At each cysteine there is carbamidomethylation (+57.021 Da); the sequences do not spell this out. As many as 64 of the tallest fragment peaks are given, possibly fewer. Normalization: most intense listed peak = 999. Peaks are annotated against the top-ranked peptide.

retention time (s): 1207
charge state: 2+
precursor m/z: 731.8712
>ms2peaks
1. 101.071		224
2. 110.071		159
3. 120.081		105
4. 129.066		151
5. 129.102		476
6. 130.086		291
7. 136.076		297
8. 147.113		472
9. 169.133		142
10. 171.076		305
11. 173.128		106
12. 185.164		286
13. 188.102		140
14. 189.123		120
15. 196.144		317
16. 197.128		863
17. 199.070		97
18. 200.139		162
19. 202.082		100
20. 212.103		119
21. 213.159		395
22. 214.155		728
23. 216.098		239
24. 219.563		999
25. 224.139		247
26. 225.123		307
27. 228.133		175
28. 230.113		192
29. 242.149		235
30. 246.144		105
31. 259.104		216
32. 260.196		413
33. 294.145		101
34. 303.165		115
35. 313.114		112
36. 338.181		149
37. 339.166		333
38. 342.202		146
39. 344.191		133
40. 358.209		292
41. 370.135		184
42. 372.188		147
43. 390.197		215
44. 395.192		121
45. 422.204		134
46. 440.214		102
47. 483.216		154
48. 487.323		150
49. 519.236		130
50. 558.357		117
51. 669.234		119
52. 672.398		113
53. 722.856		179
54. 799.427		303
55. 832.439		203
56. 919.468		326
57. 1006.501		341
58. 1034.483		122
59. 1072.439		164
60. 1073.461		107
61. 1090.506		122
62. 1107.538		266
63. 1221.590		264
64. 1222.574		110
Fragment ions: 214.155 a2; 129.102 y1-H2O; 147.113 y1; 260.196 y2; 1006.501 y9; 339.166 b3-NH3; 919.468 y8; 225.123 b2-NH3; 130.086 y1-NH3; 1107.538 y10; 1221.590 y11; 224.139 b2-H2O; 242.149 b2; 101.071 a1; 832.439 y7; 722.856 parent-H2O 2+; 1072.439 b10-H2O; 487.323 y4; 338.181 b3-H2O; 1090.506 y10-NH3; 558.357 y5; 672.398 y6; 440.214 b4-NH3
Top hit: QLNTSSCNANILK
Certainty: almost certain
Elemental formula: C59H103N19O22S | Monoisotopic mass: 1461.7246 Da | Error: +2.2 ppm | Bond coverage: 10 of 12 | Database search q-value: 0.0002 | Protein: Coatomer subunit epsilon, putative (PF3D7_0808400, C0H4T1) | Organism: Plasmodium falciparum | Observed mass: 1461.728 Da

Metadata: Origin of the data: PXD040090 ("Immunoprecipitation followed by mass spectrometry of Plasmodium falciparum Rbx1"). The material is from Plasmodium falciparum 3D7. Sample details: genotype: episomal PfRbx1-myc expression; treatment: Myc-Trap immunoprecipitation; extract: anti-Myc immunoprecipitate eluate. The proteins underwent trypsin digestion. These are HCD spectra acquired on Q Exactive HF.